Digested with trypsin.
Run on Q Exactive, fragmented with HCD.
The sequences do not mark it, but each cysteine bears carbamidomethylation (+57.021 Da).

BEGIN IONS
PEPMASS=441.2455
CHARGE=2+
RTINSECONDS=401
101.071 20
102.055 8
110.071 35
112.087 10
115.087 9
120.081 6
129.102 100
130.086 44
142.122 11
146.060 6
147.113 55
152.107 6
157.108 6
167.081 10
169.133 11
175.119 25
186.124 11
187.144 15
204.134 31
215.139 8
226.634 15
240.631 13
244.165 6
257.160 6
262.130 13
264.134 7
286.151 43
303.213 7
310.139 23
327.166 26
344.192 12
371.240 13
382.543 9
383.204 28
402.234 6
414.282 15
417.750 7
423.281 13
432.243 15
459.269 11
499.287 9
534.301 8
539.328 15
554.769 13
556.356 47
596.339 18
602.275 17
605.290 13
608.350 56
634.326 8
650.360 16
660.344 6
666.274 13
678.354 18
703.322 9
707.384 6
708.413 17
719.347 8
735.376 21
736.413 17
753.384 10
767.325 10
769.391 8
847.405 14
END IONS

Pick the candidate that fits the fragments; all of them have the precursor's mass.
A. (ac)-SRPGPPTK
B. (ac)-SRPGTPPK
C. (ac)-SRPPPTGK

Result: C, (ac)-SRPPPTGK.

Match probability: 99%
Assignments: 129.10 = y1-H2O; 147.11 = y1; 130.09 = y1-NH3; 286.15 = b2; 204.13 = y2; 383.20 = b3; 735.38 = b7; 678.35 = b6; 596.34 = y6; 650.36 = a6; 432.24 = precursor-H2O(2+); 240.63 = b4(2+); 186.12 = y2-H2O; 112.09 = R-NH3 immonium; 499.29 = y5; 102.06 = a1; 707.38 = a7; 402.23 = y4; 660.34 = b6-H2O